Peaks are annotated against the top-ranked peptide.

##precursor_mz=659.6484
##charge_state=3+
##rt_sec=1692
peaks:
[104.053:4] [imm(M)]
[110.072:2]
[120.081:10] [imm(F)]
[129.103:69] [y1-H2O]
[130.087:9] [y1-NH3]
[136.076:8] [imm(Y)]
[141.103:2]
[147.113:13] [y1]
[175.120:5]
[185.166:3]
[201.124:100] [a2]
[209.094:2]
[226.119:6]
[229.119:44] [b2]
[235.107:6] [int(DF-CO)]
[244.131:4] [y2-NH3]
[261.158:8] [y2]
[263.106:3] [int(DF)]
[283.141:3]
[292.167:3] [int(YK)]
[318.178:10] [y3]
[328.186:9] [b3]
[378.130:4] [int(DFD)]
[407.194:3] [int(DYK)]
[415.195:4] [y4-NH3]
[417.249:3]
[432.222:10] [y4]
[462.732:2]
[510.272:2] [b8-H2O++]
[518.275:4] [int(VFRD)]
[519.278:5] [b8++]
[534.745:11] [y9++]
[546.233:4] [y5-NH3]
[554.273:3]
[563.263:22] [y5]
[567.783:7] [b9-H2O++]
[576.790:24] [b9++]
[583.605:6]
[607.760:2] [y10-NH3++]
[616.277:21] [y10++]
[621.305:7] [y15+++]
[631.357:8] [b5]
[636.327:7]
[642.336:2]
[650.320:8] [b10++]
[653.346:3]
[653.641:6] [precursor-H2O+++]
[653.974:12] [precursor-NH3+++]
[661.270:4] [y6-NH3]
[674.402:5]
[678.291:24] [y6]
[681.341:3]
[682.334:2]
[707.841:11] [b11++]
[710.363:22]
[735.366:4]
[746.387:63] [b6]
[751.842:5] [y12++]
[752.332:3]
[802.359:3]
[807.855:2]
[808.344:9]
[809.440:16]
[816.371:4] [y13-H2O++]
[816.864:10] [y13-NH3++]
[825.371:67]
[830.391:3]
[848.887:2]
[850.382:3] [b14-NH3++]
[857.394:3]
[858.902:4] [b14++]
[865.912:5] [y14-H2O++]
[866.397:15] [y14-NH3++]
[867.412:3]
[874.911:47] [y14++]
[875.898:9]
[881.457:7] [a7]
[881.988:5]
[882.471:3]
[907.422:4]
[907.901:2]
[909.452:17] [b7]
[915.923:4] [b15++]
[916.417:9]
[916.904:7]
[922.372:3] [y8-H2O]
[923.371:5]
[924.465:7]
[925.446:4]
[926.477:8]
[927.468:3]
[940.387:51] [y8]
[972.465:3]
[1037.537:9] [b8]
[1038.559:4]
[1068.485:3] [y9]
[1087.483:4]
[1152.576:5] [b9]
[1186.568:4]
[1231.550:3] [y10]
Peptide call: DLVFRDYKDFDMNGNK 99%
Modifications: none; Formula: C87H129N23O28S; Monoisotopic mass: 1975.9098 Da; Precursor error: +6.9 ppm; Explained intensity: 73%; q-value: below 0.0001; From protein: inorganic diphosphatase (ppaC, Q72BJ9); Location: 196-211; Order not shown by the fragments: none

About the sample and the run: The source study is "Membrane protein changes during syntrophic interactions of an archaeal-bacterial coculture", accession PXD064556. The study's record names Nitratidesulfovibrio vulgaris str. Hildenborough and Methanococcus maripaludis S2. The sample: material: whole cells; medium: CCMA medium, anaerobic, 37 °C; time: stationary phase. Digestion was done with trypsin. Instrument and fragmentation method: Orbitrap Exploris 480, HCD.